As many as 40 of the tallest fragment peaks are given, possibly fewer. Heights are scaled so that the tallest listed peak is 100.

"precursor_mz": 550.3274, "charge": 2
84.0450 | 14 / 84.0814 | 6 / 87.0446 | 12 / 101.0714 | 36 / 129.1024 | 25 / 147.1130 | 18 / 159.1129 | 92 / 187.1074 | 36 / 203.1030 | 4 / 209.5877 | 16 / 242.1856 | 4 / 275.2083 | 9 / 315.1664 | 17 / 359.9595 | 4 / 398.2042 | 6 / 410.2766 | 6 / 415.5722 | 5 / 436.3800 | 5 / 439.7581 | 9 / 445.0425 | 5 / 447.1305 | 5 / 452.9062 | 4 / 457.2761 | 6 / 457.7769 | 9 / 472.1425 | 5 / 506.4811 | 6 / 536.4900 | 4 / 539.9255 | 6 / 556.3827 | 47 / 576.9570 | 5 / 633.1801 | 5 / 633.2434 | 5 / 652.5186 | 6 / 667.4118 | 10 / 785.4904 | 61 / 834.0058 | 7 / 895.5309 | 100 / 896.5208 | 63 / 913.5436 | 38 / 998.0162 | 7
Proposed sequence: SVQTQPAIKK [0.99]
Elemental formula: C48H86N14O15
Theoretical neutral mass: 1098.6397 Da
Bond coverage: 5 of 9
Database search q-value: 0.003
Species: Homo sapiens
Observed mass: 1098.640 Da
Order taken from the database: S1-V2, T4-Q5, P6-I8
Explained peaks: 84.0450 [immonium Q-NH3], 84.0814 [immonium K-NH3], 101.0714 [immonium Q], 129.1024 [y1-H2O], 147.1130 [y1], 159.1129 [a2], 187.1074 [b2], 242.1856 [int. IK], 275.2083 [y2], 315.1664 [b3], 398.2042 [b4-H2O], 410.2766 [int. PAIK], 457.2761 [y8(2+)], 556.3827 [y5], 667.4118 [y6-NH3], 785.4904 [y7], 895.5309 [y8-H2O], 896.5208 [y8-NH3], 913.5436 [y8]

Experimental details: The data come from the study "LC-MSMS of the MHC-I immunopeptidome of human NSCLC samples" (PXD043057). The sample originates from Homo sapiens. The peptides were analyzed without enzymatic digestion. What were the spectra measured on? orbitrap.